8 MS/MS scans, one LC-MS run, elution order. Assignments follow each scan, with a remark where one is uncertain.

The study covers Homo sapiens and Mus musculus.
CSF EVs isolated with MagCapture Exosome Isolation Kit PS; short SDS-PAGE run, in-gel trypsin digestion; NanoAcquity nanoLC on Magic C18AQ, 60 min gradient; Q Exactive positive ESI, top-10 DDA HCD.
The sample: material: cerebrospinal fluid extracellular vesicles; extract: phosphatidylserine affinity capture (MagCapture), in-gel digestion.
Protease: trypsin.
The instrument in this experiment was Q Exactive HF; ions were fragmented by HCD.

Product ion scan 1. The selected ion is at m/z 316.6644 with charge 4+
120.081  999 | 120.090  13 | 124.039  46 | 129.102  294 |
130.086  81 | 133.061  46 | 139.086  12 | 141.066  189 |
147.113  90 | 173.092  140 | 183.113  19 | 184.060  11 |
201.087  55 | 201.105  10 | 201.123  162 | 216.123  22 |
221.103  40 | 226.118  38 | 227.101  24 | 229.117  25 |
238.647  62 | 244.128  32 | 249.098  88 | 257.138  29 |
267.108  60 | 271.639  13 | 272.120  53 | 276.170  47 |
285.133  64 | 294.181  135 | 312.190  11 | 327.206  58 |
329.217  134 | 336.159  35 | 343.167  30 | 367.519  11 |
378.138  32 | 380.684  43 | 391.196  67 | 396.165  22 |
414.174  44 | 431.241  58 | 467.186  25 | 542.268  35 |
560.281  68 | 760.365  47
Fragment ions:
imm(F): 120.08
y1-H2O: 129.10
y1-NH3: 130.09
y1: 147.11
internal GE[+14.0157]-CO: 173.09
internal GE[+14.0157]: 201.09
internal DL-CO: 201.12
y3++: 216.12
internal DL: 229.12
b4-NH3++: 244.13
internal EH-H2O: 249.10
internal HF-CO: 257.14
internal EH: 267.11
y4-H2O++: 271.64
b2: 276.17
internal HF: 285.13
y2: 294.18
y5-H2O++: 343.17
y6++: 380.68
b3: 391.20
internal EHF-H2O: 396.17
internal EHF: 414.17
y3: 431.24
internal GE[+14.0157]EH: 467.19
y4-H2O: 542.27
y4: 560.28
y6: 760.37
Top hit: FKDLGE[+14.0157]EHFK (prob. 85%); alternatively another sequence or form (prob. 15%)
Modified residues: methylation on E6 | Formula: C59H86N14O17 | Share of listed intensity explained: 77% | Backbone bonds with an ion: 7 of 9 | Taxon: Bos taurus | Precursor neutral mass: 1262.628 Da

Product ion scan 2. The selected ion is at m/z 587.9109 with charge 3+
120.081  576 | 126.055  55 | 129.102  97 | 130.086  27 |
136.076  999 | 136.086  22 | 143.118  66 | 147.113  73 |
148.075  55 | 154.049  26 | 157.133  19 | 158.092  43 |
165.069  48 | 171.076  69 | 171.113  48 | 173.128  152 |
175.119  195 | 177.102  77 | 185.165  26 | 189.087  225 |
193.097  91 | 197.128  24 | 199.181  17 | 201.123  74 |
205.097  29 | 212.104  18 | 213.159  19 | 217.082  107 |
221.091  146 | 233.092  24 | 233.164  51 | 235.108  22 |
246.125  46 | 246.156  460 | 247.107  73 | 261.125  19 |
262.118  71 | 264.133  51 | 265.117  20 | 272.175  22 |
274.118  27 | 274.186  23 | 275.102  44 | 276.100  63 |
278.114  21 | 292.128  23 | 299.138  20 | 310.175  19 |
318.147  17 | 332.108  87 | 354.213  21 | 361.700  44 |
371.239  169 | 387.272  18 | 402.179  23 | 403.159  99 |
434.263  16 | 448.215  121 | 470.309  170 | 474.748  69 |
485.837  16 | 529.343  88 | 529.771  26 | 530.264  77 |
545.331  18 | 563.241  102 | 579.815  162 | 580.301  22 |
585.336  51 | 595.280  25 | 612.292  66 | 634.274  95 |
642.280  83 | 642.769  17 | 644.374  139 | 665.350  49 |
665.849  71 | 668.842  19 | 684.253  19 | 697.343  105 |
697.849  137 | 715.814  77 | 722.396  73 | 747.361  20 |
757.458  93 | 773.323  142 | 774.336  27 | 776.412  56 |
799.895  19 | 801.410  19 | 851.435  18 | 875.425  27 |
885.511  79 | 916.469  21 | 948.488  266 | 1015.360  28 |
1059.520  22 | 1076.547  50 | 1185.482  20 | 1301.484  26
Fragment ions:
imm(F): 120.08
y1-NH3: 158.09
y1: 175.12
a2: 189.09
b2: 217.08
y2: 246.16
b3: 332.11
y4: 448.22
y5: 563.24
y6: 634.27
y12++: 642.28
y13++: 715.81
y7: 747.36
y14++: 773.32
b9: 1015.36
Top hit: SEDFGVNEDLADSDAR + a sodium ion in place of a proton (+21.982 Da) (site open) (prob. 90%)
Taxon: Homo sapiens | Precursor neutral mass: 1760.711 Da

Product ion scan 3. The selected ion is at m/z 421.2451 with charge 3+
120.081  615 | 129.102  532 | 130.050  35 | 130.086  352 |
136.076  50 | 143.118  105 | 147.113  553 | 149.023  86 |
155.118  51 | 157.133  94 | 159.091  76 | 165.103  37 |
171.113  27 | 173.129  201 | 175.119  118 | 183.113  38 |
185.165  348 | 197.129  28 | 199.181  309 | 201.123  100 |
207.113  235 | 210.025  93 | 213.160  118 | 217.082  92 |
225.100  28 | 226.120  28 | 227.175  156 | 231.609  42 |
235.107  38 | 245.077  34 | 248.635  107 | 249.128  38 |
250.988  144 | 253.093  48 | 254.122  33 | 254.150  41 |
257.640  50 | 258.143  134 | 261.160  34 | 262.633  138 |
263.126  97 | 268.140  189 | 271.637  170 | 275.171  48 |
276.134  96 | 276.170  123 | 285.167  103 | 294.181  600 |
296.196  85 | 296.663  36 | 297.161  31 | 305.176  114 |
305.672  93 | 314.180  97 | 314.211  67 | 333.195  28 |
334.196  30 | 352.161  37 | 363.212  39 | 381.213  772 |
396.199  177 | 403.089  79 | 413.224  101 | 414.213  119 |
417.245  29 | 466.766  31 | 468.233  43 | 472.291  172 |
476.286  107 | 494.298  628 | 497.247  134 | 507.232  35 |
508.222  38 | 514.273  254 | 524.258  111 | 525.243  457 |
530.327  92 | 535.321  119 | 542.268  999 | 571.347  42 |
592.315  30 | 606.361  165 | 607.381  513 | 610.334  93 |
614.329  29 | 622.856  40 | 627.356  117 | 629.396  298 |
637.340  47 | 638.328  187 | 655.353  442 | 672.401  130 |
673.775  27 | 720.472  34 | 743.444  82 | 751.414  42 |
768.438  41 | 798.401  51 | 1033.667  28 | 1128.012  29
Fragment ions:
imm(F): 120.08
y1-H2O: 129.10
y1-NH3: 130.09
y1: 147.11
internal LS-CO: 173.13
internal LS-H2O: 183.11
internal IL-CO: 199.18
internal LS: 201.12
b3++: 207.11
internal IL: 227.18
internal SF: 235.11
b4-H2O++: 262.63
b4-NH3++: 263.13
b2-NH3: 268.14
b4++: 271.64
y2-H2O: 276.17
b2: 285.17
y2: 294.18
y3: 381.21
b3-NH3: 396.20
b3: 413.22
internal RQQ[+0.9840]: 414.21
y4-H2O: 476.29
y4: 494.30
a4: 514.27
b4-H2O: 524.26
b4-NH3: 525.24
b4: 542.27
y5: 607.38
a5: 627.36
b5-H2O: 637.34
b5-NH3: 638.33
b5: 655.35
y6: 720.47
b6-NH3: 751.41
b6: 768.44
Top hit: QRQQ[+0.9840]ILLSFK (prob. 75%); alternatively QRQ[+0.9840]QILLSFK (prob. 25%)
Precursor neutral mass: 1260.713 Da

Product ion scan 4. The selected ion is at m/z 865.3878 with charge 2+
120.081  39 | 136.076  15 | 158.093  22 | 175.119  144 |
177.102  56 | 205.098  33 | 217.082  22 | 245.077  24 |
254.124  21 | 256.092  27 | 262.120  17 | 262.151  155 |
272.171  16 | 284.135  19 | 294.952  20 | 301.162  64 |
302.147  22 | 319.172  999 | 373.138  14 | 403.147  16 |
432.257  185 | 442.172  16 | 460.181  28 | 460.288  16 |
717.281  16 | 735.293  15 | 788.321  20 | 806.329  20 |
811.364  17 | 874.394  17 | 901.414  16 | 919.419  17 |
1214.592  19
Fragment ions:
imm(F): 120.08
y1-NH3: 158.09
y1: 175.12
a2: 177.10
b2: 205.10
internal TD: 217.08
internal DE: 245.08
b3: 262.12
y2: 262.15
y3-H2O: 301.16
y3-NH3: 302.15
y3: 319.17
internal DEQ: 373.14
internal GTDE: 403.15
y4: 432.26
b5-H2O: 460.18
b7-H2O: 717.28
b7: 735.29
b8-H2O: 788.32
b8: 806.33
y7: 811.36
b9-H2O: 901.41
b9: 919.42
Top hit: GFGTDEQAIIDC[+47.9847]LGSR (prob. 85%); alternatively another sequence or form (prob. 15%)
Modified residues: trioxidation on C12 | Formula: C70H112N20O29S | Share of listed intensity explained: 91% | Backbone bonds with an ion: 9 of 15 | Precursor neutral mass: 1728.761 Da

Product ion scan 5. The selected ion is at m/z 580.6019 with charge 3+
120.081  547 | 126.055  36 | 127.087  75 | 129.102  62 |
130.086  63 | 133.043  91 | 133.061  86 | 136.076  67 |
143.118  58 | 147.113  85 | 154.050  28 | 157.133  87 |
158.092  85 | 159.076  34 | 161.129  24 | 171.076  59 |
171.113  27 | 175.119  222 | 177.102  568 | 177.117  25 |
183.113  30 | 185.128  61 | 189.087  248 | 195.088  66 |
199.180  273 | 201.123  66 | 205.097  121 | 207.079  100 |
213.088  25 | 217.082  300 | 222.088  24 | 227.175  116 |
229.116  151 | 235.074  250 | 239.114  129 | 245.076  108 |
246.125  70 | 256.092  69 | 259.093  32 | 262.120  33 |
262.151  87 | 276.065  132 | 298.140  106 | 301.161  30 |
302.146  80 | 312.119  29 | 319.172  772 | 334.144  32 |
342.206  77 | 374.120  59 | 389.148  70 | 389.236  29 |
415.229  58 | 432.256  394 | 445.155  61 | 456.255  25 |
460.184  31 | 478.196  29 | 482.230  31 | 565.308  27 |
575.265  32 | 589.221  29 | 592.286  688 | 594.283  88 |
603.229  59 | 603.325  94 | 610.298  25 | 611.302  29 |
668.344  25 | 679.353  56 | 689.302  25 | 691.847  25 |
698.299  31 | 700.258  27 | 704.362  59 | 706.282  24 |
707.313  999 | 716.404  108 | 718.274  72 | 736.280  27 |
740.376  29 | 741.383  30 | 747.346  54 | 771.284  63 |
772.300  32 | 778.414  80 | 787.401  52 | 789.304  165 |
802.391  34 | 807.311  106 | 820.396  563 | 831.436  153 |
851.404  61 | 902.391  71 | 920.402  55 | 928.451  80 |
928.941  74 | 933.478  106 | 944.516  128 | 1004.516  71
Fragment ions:
imm(F): 120.08
imm(C(cam)): 133.04
internal LG-CO: 143.12
internal AI-CO: 157.13
y1-NH3: 158.09
internal GT: 159.08
internal LG: 171.11
y1: 175.12
a2: 177.10
internal AI: 185.13
internal TD-CO: 189.09
internal II-CO: 199.18
internal ID-CO: 201.12
b2: 205.10
internal TD: 217.08
internal II: 227.18
internal ID: 229.12
internal DE: 245.08
internal EQ[+0.9840]: 259.09
b3: 262.12
y2: 262.15
internal DC[+57.0215]: 276.07
y3-H2O: 301.16
y3-NH3: 302.15
y3: 319.17
internal DEQ[+0.9840]: 374.12
internal IDC[+57.0215]: 389.15
y4-NH3: 415.23
y4: 432.26
internal DEQ[+0.9840]A: 445.16
b5-H2O: 460.18
b5: 478.20
y5-NH3: 575.27
b6-H2O: 589.22
y5: 592.29
y6-H2O: 689.30
y6: 707.31
b7-H2O: 718.27
b7: 736.28
b8-H2O: 789.30
y7-H2O: 802.39
b8: 807.31
y7: 820.40
b9-H2O: 902.39
b9: 920.40
y8: 933.48
y9: 1004.52
Top hit: GFGTDEQ[+0.9840]AIIDC[+57.0215]LGSR (prob. 99%)
Modified residues: deamidation on Q7 and carbamidomethylation on C12 | Formula: C72H114N20O28S | Share of listed intensity explained: 72% | Backbone bonds with an ion: 12 of 15 | Precursor neutral mass: 1738.784 Da

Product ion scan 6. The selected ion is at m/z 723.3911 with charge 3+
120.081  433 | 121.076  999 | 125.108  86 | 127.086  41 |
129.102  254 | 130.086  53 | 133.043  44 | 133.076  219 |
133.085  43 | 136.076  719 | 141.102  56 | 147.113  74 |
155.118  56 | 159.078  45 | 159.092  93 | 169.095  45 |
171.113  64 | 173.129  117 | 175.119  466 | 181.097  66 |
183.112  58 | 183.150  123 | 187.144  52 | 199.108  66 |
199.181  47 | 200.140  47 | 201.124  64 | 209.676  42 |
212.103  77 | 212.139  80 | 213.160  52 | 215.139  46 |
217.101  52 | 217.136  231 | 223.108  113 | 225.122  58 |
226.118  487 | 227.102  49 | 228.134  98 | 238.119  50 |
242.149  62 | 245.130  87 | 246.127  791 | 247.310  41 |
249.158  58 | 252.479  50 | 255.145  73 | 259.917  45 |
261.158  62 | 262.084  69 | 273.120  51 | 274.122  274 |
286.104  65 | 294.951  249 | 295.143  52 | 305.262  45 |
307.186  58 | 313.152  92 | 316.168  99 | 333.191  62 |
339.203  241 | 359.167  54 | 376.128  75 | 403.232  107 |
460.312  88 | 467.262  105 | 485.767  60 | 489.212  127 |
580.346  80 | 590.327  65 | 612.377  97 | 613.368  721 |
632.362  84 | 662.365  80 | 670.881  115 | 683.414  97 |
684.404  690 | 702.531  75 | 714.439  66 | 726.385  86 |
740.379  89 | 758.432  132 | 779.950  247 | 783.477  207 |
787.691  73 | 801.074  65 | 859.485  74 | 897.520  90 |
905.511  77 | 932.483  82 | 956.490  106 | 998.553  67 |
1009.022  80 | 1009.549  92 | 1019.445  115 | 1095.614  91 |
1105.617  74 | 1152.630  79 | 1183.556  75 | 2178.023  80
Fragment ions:
a1: 133.04
imm(Y): 136.08
y1: 175.12
a2: 246.13
y2-NH3: 273.12
b2: 274.12
y5++: 307.19
internal PTN: 313.15
internal LPQ: 339.20
y3: 403.23
internal PQIQ: 467.26
internal PQIQL: 580.35
y5: 613.37
y6: 684.40
b6: 740.38
y7: 783.48
y8: 897.52
y9: 998.55
y10: 1095.61
y11: 1152.63
Top hit: C[+57.0215]LPQIQLYGPTNVAPIIN[+0.9840]R (prob. 99%)
Modified residues: carbamidomethylation on C1 and deamidation on N18 | Formula: C97H158N26O28S | Share of listed intensity explained: 38% | Backbone bonds with an ion: 11 of 18 | Precursor neutral mass: 2167.151 Da

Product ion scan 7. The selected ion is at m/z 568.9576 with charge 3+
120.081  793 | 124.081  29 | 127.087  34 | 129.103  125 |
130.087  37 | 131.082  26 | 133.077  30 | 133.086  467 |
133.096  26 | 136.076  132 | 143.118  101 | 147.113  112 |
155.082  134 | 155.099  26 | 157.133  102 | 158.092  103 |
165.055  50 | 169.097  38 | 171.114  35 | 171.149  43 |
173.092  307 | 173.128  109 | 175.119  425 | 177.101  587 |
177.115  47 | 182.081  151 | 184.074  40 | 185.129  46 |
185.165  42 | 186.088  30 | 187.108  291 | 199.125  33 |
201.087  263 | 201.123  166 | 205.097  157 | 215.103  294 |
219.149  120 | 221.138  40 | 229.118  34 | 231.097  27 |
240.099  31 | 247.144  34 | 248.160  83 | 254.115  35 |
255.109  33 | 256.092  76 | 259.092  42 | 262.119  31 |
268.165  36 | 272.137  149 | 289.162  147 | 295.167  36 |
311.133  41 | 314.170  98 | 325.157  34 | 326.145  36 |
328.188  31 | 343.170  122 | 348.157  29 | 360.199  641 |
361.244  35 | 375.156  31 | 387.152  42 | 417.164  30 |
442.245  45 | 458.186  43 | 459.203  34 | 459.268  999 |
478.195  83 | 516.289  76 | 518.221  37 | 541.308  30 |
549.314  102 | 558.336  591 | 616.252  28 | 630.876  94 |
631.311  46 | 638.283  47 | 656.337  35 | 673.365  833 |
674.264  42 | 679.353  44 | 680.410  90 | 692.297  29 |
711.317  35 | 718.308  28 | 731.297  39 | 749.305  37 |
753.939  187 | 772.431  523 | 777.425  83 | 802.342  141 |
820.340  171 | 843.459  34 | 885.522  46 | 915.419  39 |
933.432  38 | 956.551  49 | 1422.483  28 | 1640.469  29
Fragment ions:
imm(F): 120.08
internal VA-CO: 143.12
internal AI-CO: 157.13
y1-NH3: 158.09
internal VA: 171.11
y1: 175.12
a2: 177.10
internal AI: 185.13
internal AN: 186.09
internal VD-CO: 187.11
b2: 205.10
internal VD: 215.10
internal DE[+14.0157]-CO: 231.10
internal DE[+14.0157]: 259.09
b3: 262.12
y2-NH3: 272.14
y2: 289.16
internal VDV: 314.17
internal IVD: 328.19
y3-NH3: 343.17
y3: 360.20
internal DE[+14.0157]Q: 387.15
internal GTDE[+14.0157]: 417.16
y4-NH3: 442.25
internal DE[+14.0157]QA: 458.19
y4: 459.27
b5: 478.20
y5-NH3: 541.31
y5: 558.34
y6-NH3: 656.34
y6: 673.37
b7-H2O: 731.30
b7: 749.31
y7: 772.43
b8-H2O: 802.34
b8: 820.34
y8: 885.52
b9-H2O: 915.42
b9: 933.43
y9: 956.55
Top hit: GFGTDE[+14.0157]QAIVDVVANR (prob. 90%)
Modified residues: methylation on E6 | Formula: C73H117N21O26 | Share of listed intensity explained: 65% | Backbone bonds with an ion: 12 of 15 | Taxon: Homo sapiens | Precursor neutral mass: 1703.851 Da

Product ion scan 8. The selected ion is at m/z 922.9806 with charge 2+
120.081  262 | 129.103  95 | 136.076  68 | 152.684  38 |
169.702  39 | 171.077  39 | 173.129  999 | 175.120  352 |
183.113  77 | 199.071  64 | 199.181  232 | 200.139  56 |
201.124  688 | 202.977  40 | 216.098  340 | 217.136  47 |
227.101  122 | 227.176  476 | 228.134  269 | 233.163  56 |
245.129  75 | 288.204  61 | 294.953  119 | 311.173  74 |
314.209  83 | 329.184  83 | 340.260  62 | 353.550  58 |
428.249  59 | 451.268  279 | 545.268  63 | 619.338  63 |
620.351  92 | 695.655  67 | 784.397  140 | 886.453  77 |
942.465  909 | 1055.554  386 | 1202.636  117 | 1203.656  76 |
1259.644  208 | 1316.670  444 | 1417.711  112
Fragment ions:
imm(F): 120.08
imm(Y): 136.08
a2: 173.13
y1: 175.12
b2-H2O: 183.11
internal IL-CO: 199.18
internal LN-CO: 200.14
b2: 201.12
internal NT: 216.10
internal IL: 227.18
internal LN: 228.13
y2: 288.20
internal LNT-H2O: 311.17
b3: 314.21
internal LNT: 329.18
b4: 428.25
y3: 451.27
y6: 784.40
y8: 942.47
y9: 1055.55
y10: 1202.64
y11: 1259.64
y12: 1316.67
y13: 1417.71
Top hit: SILNTGGFLGTFADYIR (prob. 99%)
Modified residues: none | Formula: C85H129N21O25 | Share of listed intensity explained: 84% | Backbone bonds with an ion: 12 of 16 | Taxon: Homo sapiens | Precursor neutral mass: 1843.947 Da